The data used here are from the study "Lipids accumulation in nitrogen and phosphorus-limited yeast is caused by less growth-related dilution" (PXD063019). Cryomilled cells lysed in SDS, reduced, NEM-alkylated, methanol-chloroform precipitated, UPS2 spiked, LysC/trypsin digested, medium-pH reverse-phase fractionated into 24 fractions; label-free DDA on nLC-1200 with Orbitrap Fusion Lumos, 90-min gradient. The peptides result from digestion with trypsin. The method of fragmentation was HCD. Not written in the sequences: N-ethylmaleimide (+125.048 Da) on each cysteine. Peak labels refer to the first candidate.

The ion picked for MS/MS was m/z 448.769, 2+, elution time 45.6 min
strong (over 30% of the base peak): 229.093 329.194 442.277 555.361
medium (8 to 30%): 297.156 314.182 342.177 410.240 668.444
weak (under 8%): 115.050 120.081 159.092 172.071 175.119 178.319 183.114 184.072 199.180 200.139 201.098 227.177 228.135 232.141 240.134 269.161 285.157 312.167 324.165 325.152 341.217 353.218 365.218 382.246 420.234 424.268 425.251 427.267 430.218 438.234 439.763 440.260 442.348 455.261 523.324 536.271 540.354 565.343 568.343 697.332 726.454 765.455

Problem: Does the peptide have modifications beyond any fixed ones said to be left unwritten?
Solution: No modifications to list.

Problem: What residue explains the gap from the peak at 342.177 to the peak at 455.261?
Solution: Delta = 113.084; match: leucine or isoleucine (L/I) (residue mass 113.084).

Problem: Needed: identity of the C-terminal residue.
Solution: Arginine (R)

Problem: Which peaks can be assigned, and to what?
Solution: 175.119: y(1); 232.141: y(2); 329.194: y(3); 442.277: y(4); 555.361: y(5); 668.444: y(6); 115.050: b(2); 229.093: b(3); 342.177: b(4); 455.261: b(5); 568.343: b(6); 312.167: y(3)-NH3; 424.268: y(4)-H2O; 425.251: y(4)-NH3; 765.455: y(7)-NH3; 324.165: b(4)-H2O; 325.152: b(4)-NH3; 438.234: b(5)-NH3; 201.098: a(3); 314.182: a(4); 427.267: a(5); 540.354: a(6); 439.763: precursor-H2O++; 440.260: precursor-NH3++; 172.071: GN internal; 199.180: LI-CO internal; 200.139: NL-CO internal; 227.177: LI internal; 228.135: NL internal; 285.157: GNL internal; 341.217: NLI internal

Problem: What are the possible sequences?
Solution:
1. GGNLILPGR: 99%

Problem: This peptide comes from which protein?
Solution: RHTO0S10e04544g1_1 (RHTO0S_10e04544g, A0A061B6P9, Rhodotorula toruloides), residues 226 to 234; the same sequence is also encoded elsewhere (other genes: 3).

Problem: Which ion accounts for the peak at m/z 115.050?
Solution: m/z 115.050 = b(2); the first 2 residues (GG), charge 1+.

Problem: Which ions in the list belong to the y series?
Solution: y1, y2, y3, y4, y5 and y6.